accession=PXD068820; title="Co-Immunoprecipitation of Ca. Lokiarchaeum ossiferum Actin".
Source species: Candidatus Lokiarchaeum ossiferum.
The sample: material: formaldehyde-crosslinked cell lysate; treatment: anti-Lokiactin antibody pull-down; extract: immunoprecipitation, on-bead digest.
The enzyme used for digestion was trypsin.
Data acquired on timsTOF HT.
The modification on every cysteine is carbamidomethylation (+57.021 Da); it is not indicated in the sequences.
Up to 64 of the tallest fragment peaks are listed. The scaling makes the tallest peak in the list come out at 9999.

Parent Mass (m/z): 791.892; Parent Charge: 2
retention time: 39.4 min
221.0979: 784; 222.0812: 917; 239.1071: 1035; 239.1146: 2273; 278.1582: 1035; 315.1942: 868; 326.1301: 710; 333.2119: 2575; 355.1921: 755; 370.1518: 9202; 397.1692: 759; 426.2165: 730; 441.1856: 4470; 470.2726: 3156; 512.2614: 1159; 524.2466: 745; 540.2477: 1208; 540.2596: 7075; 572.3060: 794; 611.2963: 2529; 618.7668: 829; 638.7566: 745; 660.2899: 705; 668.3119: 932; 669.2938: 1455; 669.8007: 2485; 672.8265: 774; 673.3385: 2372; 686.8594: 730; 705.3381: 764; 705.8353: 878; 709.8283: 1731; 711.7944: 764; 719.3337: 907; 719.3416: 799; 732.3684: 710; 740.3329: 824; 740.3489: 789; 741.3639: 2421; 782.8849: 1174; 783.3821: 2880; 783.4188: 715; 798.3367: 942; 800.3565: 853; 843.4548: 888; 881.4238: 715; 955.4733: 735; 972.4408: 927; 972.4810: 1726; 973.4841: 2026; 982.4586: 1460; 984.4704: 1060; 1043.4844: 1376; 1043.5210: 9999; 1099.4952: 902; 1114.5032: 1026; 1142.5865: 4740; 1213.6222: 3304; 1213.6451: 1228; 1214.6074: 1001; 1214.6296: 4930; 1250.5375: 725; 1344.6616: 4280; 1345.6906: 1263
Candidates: {"THMAVAEELMHSVK": "almost certain, 99%"}
Mods: none | Formula: C67H111N19O21S2 | Monoisotopic mass: 1581.7643 Da | Protein's organism: Candidatus Lokiarchaeum | Observed mass: 1581.769 Da
Explained peaks:
ion	m/z
y3	333.2119
y4	470.2726
y7	843.4548
y8	972.4810
y9	1043.5210
y10	1142.5865
y11	1213.6222
y12	1344.6616
y12^2	672.8265
y13^2	741.3639
b2	239.1146
b3	370.1518
b4	441.1856
b5	540.2596
b6	611.2963
b7	740.3329
b9	982.4586
b12^2	669.2938
y8-17	955.4733
y13-18^2	732.3684
b12-18^2	660.2899
b13-18^2	709.8283
a5	512.2614
prec-18^2	782.8849
prec-17^2	783.3821
y8 M+1	973.4841
y11 M+1	1214.6296